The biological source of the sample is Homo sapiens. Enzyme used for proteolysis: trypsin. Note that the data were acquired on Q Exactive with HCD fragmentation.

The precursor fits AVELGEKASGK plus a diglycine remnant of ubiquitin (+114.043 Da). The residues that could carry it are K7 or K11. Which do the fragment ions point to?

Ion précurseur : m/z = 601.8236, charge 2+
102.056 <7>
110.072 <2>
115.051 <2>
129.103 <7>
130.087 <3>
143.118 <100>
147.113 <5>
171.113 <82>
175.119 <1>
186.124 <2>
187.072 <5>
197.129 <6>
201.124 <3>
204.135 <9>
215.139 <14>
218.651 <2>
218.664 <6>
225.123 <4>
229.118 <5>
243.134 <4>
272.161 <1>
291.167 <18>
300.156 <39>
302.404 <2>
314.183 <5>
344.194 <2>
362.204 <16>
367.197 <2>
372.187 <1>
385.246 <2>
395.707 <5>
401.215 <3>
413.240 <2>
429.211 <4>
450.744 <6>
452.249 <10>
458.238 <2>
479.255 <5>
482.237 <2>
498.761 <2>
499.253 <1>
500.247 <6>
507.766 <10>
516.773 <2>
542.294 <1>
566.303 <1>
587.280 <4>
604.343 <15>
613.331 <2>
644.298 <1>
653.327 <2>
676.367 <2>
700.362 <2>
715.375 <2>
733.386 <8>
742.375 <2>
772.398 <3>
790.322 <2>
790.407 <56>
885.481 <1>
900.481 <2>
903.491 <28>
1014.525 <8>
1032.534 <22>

With the modification at K7, the peptide reads AVELGEK(gg)ASGK. A modification at K7 accounts for y2 at 204.135, y3 at 291.167 and y4 at 362.204, whereas one at K11 does not.

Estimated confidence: 0.99
What each peak is: 102.056 imm E, 129.103 y1-18, 130.087 y1-17, 143.118 a2, 147.113 y1, 171.113 b2, 186.124 y2-18, 187.072 internal GE, 201.124 internal VE-28, 204.135 y2, 215.139 internal EL-28, 225.123 internal EL-18, 229.118 internal VE, 243.134 internal EL, 272.161 a3, 291.167 y3, 300.156 b3, 314.183 internal K(gg)A, 344.194 y4-18, 362.204 y4, 367.197 y6^2+, 372.187 internal EK(gg), 385.246 a4, 395.707 y7^2+, 401.215 internal K(gg)AS, 413.240 b4, 429.211 internal GEK(gg), 452.249 y8^2+, 458.238 internal K(gg)ASG, 500.247 internal GEK(gg)A, 507.766 y9-18^2+, 516.773 y9^2+, 542.294 internal LGEK(gg), 566.303 y10^2+, 604.343 y5, 715.375 y6-18, 733.386 y6, 772.398 y7-18, 790.407 y7, 885.481 y8-18, 903.491 y8, 1014.525 y9-18, 1032.534 y9